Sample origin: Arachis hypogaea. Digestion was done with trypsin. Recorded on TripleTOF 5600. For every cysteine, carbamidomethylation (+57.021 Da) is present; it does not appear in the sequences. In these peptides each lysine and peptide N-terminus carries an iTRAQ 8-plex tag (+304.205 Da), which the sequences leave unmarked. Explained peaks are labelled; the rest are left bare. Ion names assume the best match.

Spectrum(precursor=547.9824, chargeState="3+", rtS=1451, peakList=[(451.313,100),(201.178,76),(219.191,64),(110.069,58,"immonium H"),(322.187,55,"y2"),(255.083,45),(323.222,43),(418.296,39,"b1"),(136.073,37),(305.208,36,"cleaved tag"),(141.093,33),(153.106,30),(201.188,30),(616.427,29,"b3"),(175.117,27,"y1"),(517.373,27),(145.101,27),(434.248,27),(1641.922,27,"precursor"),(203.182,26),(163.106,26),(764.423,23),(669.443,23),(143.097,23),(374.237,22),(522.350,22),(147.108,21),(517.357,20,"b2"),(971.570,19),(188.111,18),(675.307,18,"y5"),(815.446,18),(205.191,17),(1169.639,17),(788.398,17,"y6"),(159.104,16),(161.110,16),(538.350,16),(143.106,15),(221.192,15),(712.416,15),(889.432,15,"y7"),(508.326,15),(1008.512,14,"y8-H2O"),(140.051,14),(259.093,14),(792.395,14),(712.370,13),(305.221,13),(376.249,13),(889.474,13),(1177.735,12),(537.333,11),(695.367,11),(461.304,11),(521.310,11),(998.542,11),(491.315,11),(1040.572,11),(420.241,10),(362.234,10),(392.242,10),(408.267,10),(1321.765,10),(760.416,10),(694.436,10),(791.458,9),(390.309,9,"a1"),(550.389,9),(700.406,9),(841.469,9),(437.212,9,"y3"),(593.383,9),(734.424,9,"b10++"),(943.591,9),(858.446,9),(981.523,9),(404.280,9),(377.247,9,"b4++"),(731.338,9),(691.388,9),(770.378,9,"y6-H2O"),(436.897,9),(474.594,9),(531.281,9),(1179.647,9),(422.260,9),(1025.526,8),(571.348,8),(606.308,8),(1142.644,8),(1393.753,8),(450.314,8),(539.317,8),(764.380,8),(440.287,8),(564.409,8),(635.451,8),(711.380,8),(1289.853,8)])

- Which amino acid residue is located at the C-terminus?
  The residue is arginine (R).

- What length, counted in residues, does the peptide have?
  Residues: 11.

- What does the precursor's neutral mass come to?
  Neutral mass = 3 × (m/z − 1.00728) = 1640.925 Da.

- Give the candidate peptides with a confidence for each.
  IVVHTLTHDFR, 99%

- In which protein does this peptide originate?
  Enoyl reductase (ER) domain-containing protein (Ahy_B10g103403, A0A444X3N3), residues 325 to 335; it is shared, with other genes numbering 1.

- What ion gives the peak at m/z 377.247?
  The signal at m/z 377.247 corresponds to b4++, namely the first 4 residues (IVVH), charge 2+.

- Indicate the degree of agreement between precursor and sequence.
  By calculation the m/z is 547.9841, which means an error of -3.1 ppm.

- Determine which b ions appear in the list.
  b1, b2, b3, b4 and b10.